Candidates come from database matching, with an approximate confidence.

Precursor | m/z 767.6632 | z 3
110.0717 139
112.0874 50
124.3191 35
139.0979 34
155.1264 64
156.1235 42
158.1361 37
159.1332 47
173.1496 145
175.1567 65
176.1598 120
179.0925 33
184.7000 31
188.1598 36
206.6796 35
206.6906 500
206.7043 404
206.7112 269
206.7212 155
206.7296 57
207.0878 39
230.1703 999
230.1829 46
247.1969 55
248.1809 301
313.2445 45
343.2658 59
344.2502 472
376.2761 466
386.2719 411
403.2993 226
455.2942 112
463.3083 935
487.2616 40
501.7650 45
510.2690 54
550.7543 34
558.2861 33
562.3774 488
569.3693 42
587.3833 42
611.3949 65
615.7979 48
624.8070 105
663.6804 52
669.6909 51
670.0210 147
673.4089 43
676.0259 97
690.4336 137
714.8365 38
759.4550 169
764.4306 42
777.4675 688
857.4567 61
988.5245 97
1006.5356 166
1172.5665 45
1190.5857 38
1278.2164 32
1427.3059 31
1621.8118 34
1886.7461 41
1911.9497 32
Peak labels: 376.2761: y1; 463.3083: y2; 562.3774: y3; 690.4336: y4; 386.2719: b1; 673.4089: y4-NH3; 759.4550: y5-H3PO4; 988.5245: y7-H3PO4; 1190.5857: y9-H3PO4; 455.2942: b2-H3PO4; 611.3949: b3-H3PO4; 110.0717: Imm-H; 112.0874: Imm-R-NH3; 230.1703: cleaved tag
Plausible peptides:
1. [TMT6plex]-RS[Phospho]RS[Phospho]HSDNDS[Phospho]QVSK[TMT6plex], 0.55
2. [TMT6plex]-RS[Phospho]RSHS[Phospho]DNDS[Phospho]QVSK[TMT6plex], 0.25
3. [TMT6plex]-RS[Phospho]RS[Phospho]HS[Phospho]DNDSQVSK[TMT6plex], 0.15
4. [TMT6plex]-RSRS[Phospho]HS[Phospho]DNDS[Phospho]QVSK[TMT6plex], 0.05
Measured neutral mass: 2299.968 Da

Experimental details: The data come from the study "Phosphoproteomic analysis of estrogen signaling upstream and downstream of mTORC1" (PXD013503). This sample is of Homo sapiens origin. Acquisition was done on Q Exactive.